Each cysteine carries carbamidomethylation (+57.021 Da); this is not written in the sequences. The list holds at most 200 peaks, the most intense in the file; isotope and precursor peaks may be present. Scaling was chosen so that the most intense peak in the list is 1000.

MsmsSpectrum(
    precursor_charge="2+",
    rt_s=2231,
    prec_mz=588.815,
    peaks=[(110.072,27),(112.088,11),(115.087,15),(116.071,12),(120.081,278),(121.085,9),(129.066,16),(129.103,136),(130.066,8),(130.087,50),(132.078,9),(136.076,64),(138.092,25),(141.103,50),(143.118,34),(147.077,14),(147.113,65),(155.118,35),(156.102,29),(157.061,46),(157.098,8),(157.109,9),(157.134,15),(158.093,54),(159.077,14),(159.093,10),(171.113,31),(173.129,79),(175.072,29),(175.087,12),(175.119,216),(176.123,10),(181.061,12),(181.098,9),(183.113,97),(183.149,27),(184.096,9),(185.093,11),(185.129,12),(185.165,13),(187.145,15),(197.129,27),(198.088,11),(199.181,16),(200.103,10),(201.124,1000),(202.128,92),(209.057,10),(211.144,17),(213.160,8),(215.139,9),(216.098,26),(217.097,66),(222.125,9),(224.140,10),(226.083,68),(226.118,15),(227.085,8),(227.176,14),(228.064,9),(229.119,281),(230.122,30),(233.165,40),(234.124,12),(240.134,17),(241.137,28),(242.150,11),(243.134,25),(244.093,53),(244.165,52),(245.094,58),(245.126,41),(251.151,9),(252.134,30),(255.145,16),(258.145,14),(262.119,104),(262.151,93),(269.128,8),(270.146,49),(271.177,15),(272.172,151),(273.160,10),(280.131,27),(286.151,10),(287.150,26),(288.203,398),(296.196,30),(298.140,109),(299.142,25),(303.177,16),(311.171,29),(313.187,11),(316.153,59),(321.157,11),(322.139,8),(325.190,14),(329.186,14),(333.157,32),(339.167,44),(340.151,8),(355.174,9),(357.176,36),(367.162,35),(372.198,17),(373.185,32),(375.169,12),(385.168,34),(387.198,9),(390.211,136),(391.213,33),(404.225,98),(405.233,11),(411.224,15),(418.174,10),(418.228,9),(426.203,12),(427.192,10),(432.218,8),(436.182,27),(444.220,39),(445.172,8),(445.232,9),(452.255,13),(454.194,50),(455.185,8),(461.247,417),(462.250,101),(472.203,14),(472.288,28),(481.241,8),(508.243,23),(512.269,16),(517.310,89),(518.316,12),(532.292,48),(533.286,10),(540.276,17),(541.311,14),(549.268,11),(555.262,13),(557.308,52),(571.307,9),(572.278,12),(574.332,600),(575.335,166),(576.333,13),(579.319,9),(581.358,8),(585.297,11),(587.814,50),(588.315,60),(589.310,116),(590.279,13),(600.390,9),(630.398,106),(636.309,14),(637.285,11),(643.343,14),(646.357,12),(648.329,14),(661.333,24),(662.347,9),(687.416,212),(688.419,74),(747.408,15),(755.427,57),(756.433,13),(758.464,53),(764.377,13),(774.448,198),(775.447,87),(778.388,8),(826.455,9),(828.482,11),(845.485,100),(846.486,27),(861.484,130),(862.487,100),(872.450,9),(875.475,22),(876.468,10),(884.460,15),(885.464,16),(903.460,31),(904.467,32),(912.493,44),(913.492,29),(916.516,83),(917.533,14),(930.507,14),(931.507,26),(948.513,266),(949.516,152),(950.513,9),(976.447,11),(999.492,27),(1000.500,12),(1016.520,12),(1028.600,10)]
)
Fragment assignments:
- imm. R-NH3, 112.088
- int(SS-CO), 147.077
- int(SS-H2O), 157.061
- y1-H2O, 157.109
- int(LA-CO), 157.134
- y1-NH3, 158.093
- int(SS), 175.072
- y1, 175.119
- y1 iso1, 176.123
- int(LA), 185.129
- int(QS-H2O), 198.088
- int(IL-CO), 199.181
- int(AQ), 200.103
- a2, 201.124
- a2 iso1, 202.128
- int(QS), 216.098
- int(IL), 227.176
- b2, 229.119
- b2 iso1, 230.122
- y2-NH3, 245.126
- y2, 262.151
- b3-H2O, 298.140
- b3-H2O iso1, 299.142
- int(LAQ), 313.187
- b3, 316.153
- y3-H2O, 372.198
- y3-NH3, 373.185
- b4-H2O, 385.168
- y3, 390.211
- y3 iso1, 391.213
- y4-NH3, 444.220
- y4, 461.247
- y4 iso1, 462.250
- b5-H2O, 472.203
- y5-NH3, 557.308
- y5, 574.332
- y5 iso1, 575.335
- y5 iso2, 576.333
- y6, 687.416
- y6 iso1, 688.419
- y7, 774.448
- y7 iso1, 775.447
- y8, 861.484
- y8 iso1, 862.487
- y9-H2O, 930.507
- y9, 948.513
- y9 iso1, 949.516
- y9 iso2, 950.513
Candidates:
1. DLSSSILAQSR - very high
Molecular formula: C48H85N15O19
Theoretical neutral mass: 1175.6146 Da
Matched intensity: 52%
Organism: Homo sapiens

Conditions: This sample is of Homo sapiens origin. Tandem mass spectra were obtained by HCD.